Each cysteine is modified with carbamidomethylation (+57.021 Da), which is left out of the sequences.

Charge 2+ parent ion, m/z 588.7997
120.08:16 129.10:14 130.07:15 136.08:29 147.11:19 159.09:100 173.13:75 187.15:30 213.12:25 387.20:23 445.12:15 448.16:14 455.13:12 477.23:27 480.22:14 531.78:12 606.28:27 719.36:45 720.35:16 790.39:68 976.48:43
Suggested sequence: SLWALESDGAK
Confidence in the match: 99%
Calculated mass: 1175.5823 Da; Precursor error: +2.2 ppm; Intensity explained: 71%; Protein match: Beta-galactosidase A (lacA, Q2UCU3); Residues: 961-971; Organism: Aspergillus oryzae; Neutral mass: 1175.585 Da; Stretches of unproven order: S1-L2, S7-A10
Ion assignments: 129.10 is y1-H2O, 147.11 is y1, 159.09 is imm. W, 173.13 is a2, 387.20 is b3, 477.23 is y5, 480.22 is y9-NH3 2+, 606.28 is y6, 719.36 is y7, 790.39 is y8, 976.48 is y9

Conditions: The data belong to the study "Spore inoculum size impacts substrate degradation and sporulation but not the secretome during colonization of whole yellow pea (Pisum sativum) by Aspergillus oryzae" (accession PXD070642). Species listed for the study: Lathyrus oleraceus and Aspergillus oryzae RIB40. Digested with trypsin. Instrument for these spectra: Orbitrap Exploris 480.